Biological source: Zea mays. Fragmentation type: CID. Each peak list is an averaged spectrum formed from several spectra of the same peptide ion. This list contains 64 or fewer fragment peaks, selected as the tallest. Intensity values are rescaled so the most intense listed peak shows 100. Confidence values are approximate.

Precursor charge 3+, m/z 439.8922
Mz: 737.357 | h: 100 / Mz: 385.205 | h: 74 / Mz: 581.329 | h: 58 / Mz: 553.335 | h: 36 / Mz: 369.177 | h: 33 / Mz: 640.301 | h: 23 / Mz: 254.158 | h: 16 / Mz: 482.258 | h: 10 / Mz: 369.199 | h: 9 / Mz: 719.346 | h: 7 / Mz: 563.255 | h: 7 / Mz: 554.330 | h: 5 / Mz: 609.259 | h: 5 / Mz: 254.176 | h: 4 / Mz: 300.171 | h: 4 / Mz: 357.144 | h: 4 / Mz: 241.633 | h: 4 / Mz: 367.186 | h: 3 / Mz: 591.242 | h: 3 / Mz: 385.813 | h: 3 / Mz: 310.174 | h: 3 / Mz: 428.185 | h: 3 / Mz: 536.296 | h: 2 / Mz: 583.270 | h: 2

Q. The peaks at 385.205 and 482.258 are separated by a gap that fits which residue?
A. The gap equals 97.053 and corresponds to proline (P), which has a residue mass of 97.053.

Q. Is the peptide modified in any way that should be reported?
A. Negative.

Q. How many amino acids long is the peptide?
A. A total of 12 residues.

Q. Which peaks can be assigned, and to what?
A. 310.174 y2; 583.270 y5; 640.301 y6; 737.357 y7; 369.177 y7²⁺; 254.158 b2; 385.205 b3; 482.258 b4; 241.633 b4²⁺; 581.329 b5; 719.346 y7-H2O; 367.186 b3-H2O; 553.335 a5; 357.144 int. PGSD; 428.185 int. PGSDA; 591.242 int. PGSDAY; 554.330 a5 iso1

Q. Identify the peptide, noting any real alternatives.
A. RPMPVPGSDAYK
Confidence in the match: 0.99

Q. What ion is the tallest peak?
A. At m/z 737.357 the ion is y7, which denotes the last 7 residues (PGSDAYK), charge 1+.

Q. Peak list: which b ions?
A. b2, b3, b4 and b5.